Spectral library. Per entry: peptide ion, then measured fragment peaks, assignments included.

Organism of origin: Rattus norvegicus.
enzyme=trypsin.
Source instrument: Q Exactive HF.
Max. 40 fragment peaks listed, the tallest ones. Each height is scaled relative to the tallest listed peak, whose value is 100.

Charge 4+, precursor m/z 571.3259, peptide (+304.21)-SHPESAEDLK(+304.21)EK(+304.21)
110.071 : 42 "H immonium" / 199.108 : 20 "int PE-CO" / 227.103 : 20 "int PE" / 230.170 : 14 / 305.214 : 19 "intact tag" / 314.135 : 11 "int PES" / 323.225 : 28 / 388.288 : 10 / 392.246 : 36 "b1" / 451.320 : 27 "y1" /
501.310 : 49 "a2" / 511.295 : 20 "b2-H2O" / 529.305 : 100 "b2" / 580.362 : 22 "y2" / 727.406 : 18 "a4" / 755.401 : 22 "b4" / 824.421 : 10 "b5-H2O" / 842.433 : 11 "b5" / 895.459 : 8 "b6-H2O" / 1012.665 : 17 "y3" /
1042.512 : 8 "b7" / 1125.748 : 22 "y4" / 1157.539 : 22 "b8" / 1240.776 : 23 "y5" / 1280.720 : 7 / 1367.754 : 16 / 1369.821 : 22 "y6" / 1371.767 : 14 / 1440.857 : 18 "y7" / 1527.887 : 64 "y8" /
1592.843 : 8 / 1597.863 : 17 / 1638.917 : 9 "y9-H2O" / 1656.930 : 24 "y9" / 1753.982 : 32 "y10" / 1961.004 : 19 / 1972.043 : 19 / 2121.137 : 20 / 2126.159 : 19 / 2282.271 : 17 "prec"
Est. probability: 99%

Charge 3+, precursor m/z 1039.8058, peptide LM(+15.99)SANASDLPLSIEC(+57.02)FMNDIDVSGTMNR
120.081 : 35 "F immonium" / 173.128 : 12 "int LS-CO" / 175.119 : 21 "y1" / 180.102 : 23 / 183.149 : 14 "int LP-CO" / 201.123 : 10 "int LS" / 211.144 : 13 "int LP" / 261.126 : 12 "b2" / 280.111 : 12 / 280.166 : 37 "int PLS-H2O" /
289.162 : 10 "y2" / 298.176 : 19 "int PLS" / 420.202 : 12 "y3" / 436.255 : 10 / 540.304 : 11 "int PLSIE" / 578.271 : 39 "y5" / 604.276 : 15 "b6" / 665.303 : 97 "y6" / 702.275 : 19 / 739.410 : 10 /
764.371 : 77 "y7" / 806.334 : 34 "b8" / 879.398 : 100 "y8" / 884.380 : 11 / 902.394 : 27 "b9-NH3" / 919.418 : 55 "b9" / 992.482 : 60 "y9" / 1016.471 : 12 "b10" / 1107.509 : 42 "y10" / 1198.577 : 24 "b12-H2O" /
1204.528 : 14 "y11-NH3" / 1207.513 : 13 / 1221.552 : 71 "y11" / 1256.638 : 10 / 1335.571 : 11 "y12-NH3" / 1352.593 : 55 "y12" / 1499.661 : 32 "y13" / 1660.693 : 29 / 1667.858 : 15 / 1789.735 : 17
Est. probability: 99%

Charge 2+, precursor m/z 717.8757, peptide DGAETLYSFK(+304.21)
110.071 : 33 / 120.081 : 13 "F immonium" / 136.076 : 19 "Y immonium" / 173.056 : 26 "b2" / 187.144 : 10 "int TL-CO" / 199.071 : 11 / 199.108 : 9 / 201.087 : 10 "int AE" / 213.087 : 15 "int ET-H2O" / 214.119 : 7 /
215.139 : 7 "int TL" / 227.103 : 8 / 230.170 : 22 / 231.098 : 7 "int ET" / 244.093 : 30 "b3" / 258.108 : 7 "int GAE" / 284.124 : 7 / 286.103 : 8 / 305.214 : 19 "intact tag" / 323.225 : 23 /
327.130 : 7 / 373.135 : 11 "b4" / 388.289 : 13 / 438.162 : 7 / 441.198 : 7 / 451.320 : 79 "y1" / 456.172 : 26 "b5-H2O" / 474.183 : 13 "b5" / 569.256 : 12 "b6-H2O" / 590.348 : 7 /
598.388 : 51 "y2" / 614.385 : 10 / 685.421 : 100 "y3" / 762.396 : 18 / 830.474 : 7 "y4-H2O" / 833.432 : 17 / 848.483 : 99 "y4" / 961.569 : 23 "y5" / 1062.616 : 13 "y6" / 1434.678 : 9
Est. probability: 99%

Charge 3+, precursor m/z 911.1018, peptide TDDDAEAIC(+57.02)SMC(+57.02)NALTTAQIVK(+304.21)
173.092 : 5 "int TA" / 185.092 : 4 / 200.103 : 6 "int AQ" / 217.082 : 5 "b2" / 230.170 : 5 / 301.151 : 4 "int TAQ" / 305.214 : 4 "intact tag" / 332.109 : 5 "b3" / 346.118 : 6 "int C(+57.02)NA" / 429.125 : 4 "b4-H2O" /
447.135 : 9 "b4" / 450.317 : 4 / 451.320 : 61 "y1" / 500.163 : 6 "b5-H2O" / 518.173 : 9 "b5" / 546.167 : 4 / 549.386 : 6 / 550.389 : 100 "y2" / 564.190 : 6 / 629.205 : 10 "b6-H2O" /
647.216 : 11 "b6" / 663.473 : 35 "y3" / 700.242 : 13 "b7-H2O" / 707.195 : 7 / 718.253 : 24 "b7" / 724.222 : 12 / 773.521 : 8 "y4-H2O" / 774.505 : 12 "y4-NH3" / 791.531 : 27 "y4" / 813.327 : 5 "b8-H2O" /
820.279 : 4 / 831.337 : 13 "b8" / 837.305 : 12 / 862.568 : 13 "y5" / 908.344 : 8 / 963.617 : 11 "y6" / 1064.664 : 14 "y7" / 1177.750 : 4 "y8" / 1554.550 : 12 "b14" / 2265.210 : 6
Est. probability: 99%

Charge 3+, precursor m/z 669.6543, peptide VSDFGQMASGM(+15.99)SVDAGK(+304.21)
110.071 : 25 / 120.081 : 17 "F immonium" / 159.076 : 13 "int AS" / 159.092 : 9 / 159.113 : 18 "a2" / 175.119 : 11 / 187.108 : 10 "b2" / 230.170 : 22 / 233.180 : 9 / 274.086 : 7 /
284.124 : 8 "b3-H2O" / 302.135 : 17 "b3" / 305.214 : 23 "intact tag" / 323.225 : 24 / 333.156 : 8 "int FGQ" / 361.118 : 8 / 388.288 : 12 / 414.278 : 8 / 442.273 : 27 / 451.320 : 53 "y1" /
508.341 : 100 "y2" / 555.357 : 17 / 564.404 : 11 / 579.379 : 46 "y3" / 634.283 : 8 "b6" / 694.405 : 93 "y4" / 732.365 : 8 / 741.421 : 15 / 765.324 : 7 "b7" / 850.515 : 12 /
880.507 : 9 "y6" / 1030.496 : 8 / 1113.531 : 7 / 1114.694 : 8 / 1119.706 : 11 / 1165.599 : 10 / 1183.624 : 70 / 1274.826 : 27 / 1426.768 : 15 / 1653.875 : 8
Est. probability: 95%
Could also be: VSDFGQM(+15.99)ASGMSVDAGK(+304.21) [5%]